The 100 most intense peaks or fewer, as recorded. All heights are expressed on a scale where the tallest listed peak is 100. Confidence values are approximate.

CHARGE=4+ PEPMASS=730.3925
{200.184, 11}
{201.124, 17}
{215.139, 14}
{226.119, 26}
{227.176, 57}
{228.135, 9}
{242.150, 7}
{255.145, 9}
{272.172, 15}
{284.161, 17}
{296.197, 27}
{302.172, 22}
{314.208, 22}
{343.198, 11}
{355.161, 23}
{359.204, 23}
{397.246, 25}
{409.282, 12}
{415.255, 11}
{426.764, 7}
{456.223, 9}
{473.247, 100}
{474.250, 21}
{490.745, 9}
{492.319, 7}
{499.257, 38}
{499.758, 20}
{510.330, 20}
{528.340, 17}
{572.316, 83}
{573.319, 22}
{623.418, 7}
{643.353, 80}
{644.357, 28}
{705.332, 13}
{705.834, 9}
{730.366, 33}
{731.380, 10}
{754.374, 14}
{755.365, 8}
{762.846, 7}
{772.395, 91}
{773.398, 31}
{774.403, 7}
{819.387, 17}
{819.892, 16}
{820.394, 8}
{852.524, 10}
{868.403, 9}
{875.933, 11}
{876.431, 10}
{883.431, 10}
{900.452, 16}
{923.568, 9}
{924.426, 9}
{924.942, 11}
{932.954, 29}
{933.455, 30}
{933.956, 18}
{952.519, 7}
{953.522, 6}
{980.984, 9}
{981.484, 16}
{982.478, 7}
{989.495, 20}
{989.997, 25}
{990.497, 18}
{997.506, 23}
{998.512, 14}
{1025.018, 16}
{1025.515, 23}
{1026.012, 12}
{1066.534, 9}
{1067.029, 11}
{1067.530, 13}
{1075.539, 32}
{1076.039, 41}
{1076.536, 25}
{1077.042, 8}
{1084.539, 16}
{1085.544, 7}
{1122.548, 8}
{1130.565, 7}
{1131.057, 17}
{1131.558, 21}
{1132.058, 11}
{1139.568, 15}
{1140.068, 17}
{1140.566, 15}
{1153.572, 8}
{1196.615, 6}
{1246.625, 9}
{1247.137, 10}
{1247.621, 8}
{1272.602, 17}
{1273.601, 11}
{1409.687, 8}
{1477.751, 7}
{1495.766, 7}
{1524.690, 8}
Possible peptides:
#1 IISITLQTALNIIDHGMSPQEAVNSPR: very high, 99%
Calculated monoisotopic mass: 2917.5331 Da; Explained intensity: 87%; Bond coverage: 23 of 26; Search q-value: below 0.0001; Source protein: Glutathione hydrolase proenzyme (ggt, A0A6L9JMZ4); Protein's organism: Photorhabdus laumondii; Measured neutral mass: 2917.541 Da
Fragment annotation: 201.124 is internal IS, 215.139 is internal IT, 226.119 is internal PQ, 227.176 is b2, 228.135 is internal LN, 242.150 is internal LQ, 255.145 is y2-NH3, 272.172 is y2, 284.161 is internal SIT-H2O, 296.197 is b3-H2O, 302.172 is internal SIT, 314.208 is b3, 343.198 is internal TLQ, 355.161 is internal PQE, 359.204 is y3, 409.282 is b4-H2O, 415.255 is internal ISIT, 456.223 is y4-NH3, 473.247 is y4, 474.250 is y4 13C, 490.745 is y9-NH3 2+, 499.257 is y9 2+, 499.758 is y9 2+ 13C, 510.330 is b5-H2O, 528.340 is b5, 572.316 is y5, 573.319 is y5 13C, 623.418 is b6-H2O, 643.353 is y6, 644.357 is y6 13C, 705.332 is y13 2+, 705.834 is y13 2+ 13C, 755.365 is y7-NH3, 762.846 is y14 2+, 772.395 is y7, 773.398 is y7 13C, 774.403 is y7 13C2, 819.387 is y15 2+, 819.892 is y15 2+ 13C, 820.394 is y15 2+ 13C2, 852.524 is b8-H2O, 875.933 is y16 2+, 876.431 is y16 2+ 13C, 883.431 is y8-NH3, 900.452 is y8, 932.954 is y17 2+, 933.455 is y17 2+ 13C, 933.956 is y17 2+ 13C2, 952.519 is b18-H2O 2+, 980.984 is y18-NH3 2+, 981.484 is y18-NH3 2+ 13C, 989.495 is y18 2+, 989.997 is y18 2+ 13C, 990.497 is y18 2+ 13C2, 997.506 is y9, 998.512 is y9 13C, 1025.018 is y19 2+, 1025.515 is y19 2+ 13C, 1026.012 is y19 2+ 13C2, 1066.534 is y10-H2O, 1075.539 is y20 2+, 1076.039 is y20 2+ 13C, 1076.536 is y20 2+ 13C2, 1077.042 is y20 2+ 13C3, 1084.539 is y10, 1085.544 is y10 13C, 1130.565 is y21-H2O 2+, 1131.057 is y21-NH3 2+, 1131.558 is y21-NH3 2+ 13C, 1132.058 is y21-NH3 2+ 13C2, 1139.568 is y21 2+, 1140.068 is y21 2+ 13C, 1140.566 is y21 2+ 13C2, 1246.625 is y23 2+, 1247.137 is y23 2+ 13C, 1247.621 is y23 2+ 13C2, 1272.602 is y12, 1273.601 is y12 13C, 1524.690 is y14

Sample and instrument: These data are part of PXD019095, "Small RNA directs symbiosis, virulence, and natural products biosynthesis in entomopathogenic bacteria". Species: Photorhabdus laumondii. Peptides were generated by digestion with trypsin. Measurements were performed with Q Exactive as the instrument.